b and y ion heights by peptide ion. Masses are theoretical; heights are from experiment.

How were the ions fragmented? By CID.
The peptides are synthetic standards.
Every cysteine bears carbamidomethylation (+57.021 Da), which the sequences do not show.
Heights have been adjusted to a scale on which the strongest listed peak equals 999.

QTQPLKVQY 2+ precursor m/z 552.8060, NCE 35
182.0812 280 y1
230.1135 90 b2
269.1552 110 y4++
310.1397 180 y2
325.6972 20 y5++
358.1721 140 b3
374.2236 80 y6++
398.2398 40 b7++
409.2082 310 y3
438.2529 260 y7++
455.2249 20 b4
462.2691 999 b8++
488.7767 30 y8++
537.3031 300 y4
568.3090 100 b5
650.3872 30 y5
696.4039 200 b6
747.4399 949 y6
795.4723 150 b7
875.4985 120 y7
923.5309 130 b8

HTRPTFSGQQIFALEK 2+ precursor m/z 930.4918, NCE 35
389.2395 80 y3
395.2150 50 b3
442.7223 10 b8++
460.2766 90 y4
506.7516 20 b9++
570.7809 220 b10++
607.3450 180 y5
627.3229 150 b11++
700.8571 330 b12++
720.4291 70 y6
736.3757 470 b13++
740.3839 40 b6
792.9177 649 b14++
811.4385 60 y14++
827.4158 30 b7
848.4876 350 y7
857.4390 999 b15++
861.9623 160 y15++
884.4373 30 b8
1012.4959 80 b9
1033.5676 30 y9
1120.5997 40 y10
1140.5544 110 b10
1253.6385 260 b11
1400.7069 180 b12
1465.7686 140 y13
1471.7440 170 b13
1584.8281 110 b14
1621.8696 10 y14
1713.8707 30 b15

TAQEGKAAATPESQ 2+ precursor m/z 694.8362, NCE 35
234.1084 70 y2
430.1932 20 b4
460.2038 979 y4
487.2147 20 b5
544.7646 20 y11++
561.2515 509 y5
578.2856 20 b12++
608.7938 170 y12++
615.3097 50 b6
621.8017 100 b13++
632.2886 120 y6
644.3124 10 y13++
686.3468 130 b7
757.3839 210 b8
774.3629 50 y8
828.4210 569 b9
902.4578 20 y9
929.4687 999 b10
959.4792 80 y10
1088.5219 60 y11
1155.5641 80 b12
1242.5961 70 b13

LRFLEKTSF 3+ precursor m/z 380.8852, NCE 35
166.0863 309 y1
253.1183 164 y2
265.6761 109 b4++
270.1924 127 b2
306.1554 54 y5++
330.1974 345 b5++
354.1660 91 y3
362.6974 127 y6++
394.2449 36 b6++
417.2609 236 b3
436.2316 91 y7++
444.7687 73 b7++
482.2609 418 y4
488.2847 999 b8++
514.2822 218 y8++
530.3449 218 b4
611.3035 618 y5
659.3875 91 b5

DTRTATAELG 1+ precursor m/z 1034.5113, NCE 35
818.4366 20 y8
846.3952 80 b8
919.4843 999 y9
959.4792 40 b9